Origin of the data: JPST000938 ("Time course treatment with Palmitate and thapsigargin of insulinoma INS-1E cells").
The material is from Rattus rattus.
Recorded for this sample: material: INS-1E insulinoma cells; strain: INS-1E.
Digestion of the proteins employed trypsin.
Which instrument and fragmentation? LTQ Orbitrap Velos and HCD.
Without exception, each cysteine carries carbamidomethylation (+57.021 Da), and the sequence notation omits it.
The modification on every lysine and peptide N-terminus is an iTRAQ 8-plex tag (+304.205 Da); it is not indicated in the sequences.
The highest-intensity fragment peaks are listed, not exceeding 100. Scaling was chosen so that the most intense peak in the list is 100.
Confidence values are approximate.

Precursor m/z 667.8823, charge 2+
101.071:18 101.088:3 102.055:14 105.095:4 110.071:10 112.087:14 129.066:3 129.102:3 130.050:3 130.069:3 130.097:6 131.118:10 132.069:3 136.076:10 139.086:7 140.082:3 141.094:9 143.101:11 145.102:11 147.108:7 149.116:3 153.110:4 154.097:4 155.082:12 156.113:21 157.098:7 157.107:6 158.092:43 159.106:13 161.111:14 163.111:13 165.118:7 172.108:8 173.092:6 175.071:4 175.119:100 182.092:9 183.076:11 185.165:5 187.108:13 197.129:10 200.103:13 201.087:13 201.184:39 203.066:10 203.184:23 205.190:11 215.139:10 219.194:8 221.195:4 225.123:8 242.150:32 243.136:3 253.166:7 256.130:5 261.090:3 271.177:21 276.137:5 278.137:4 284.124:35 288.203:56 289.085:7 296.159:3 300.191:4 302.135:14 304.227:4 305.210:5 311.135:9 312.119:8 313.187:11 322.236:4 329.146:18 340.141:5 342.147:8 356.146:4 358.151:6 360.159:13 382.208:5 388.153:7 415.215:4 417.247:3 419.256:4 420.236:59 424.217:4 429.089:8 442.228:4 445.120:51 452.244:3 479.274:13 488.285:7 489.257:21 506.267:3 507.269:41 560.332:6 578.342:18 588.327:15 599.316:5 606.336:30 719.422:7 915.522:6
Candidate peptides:
1. DSVIQAELR, probability 99%
Calculated monoisotopic mass: 1333.7508 Da | Explained intensity: 45% | Backbone bonds with an ion: 8 of 8 | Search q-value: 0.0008 | Precursor neutral mass: 1333.750 Da | Residues the ladder does not order: none
Interpreted peaks:
175.119	y1
420.236	b1
288.203	y2
158.092	y1-17
507.269	b2
606.336	b3
489.257	b2-18
271.177	y2-17
329.146	int. QAE
101.071	immonium Q
578.342	a3
588.327	b3-18
102.055	immonium E
112.087	immonium R-17
479.274	a2
313.187	int. IQA
311.135	int. QAE-18
719.422	b4
488.285	y4
157.107	y1-18
915.522	y8
305.210	intact tag
599.316	y5-17
442.228	int. IQAE
300.191	int. SVI
417.247	y3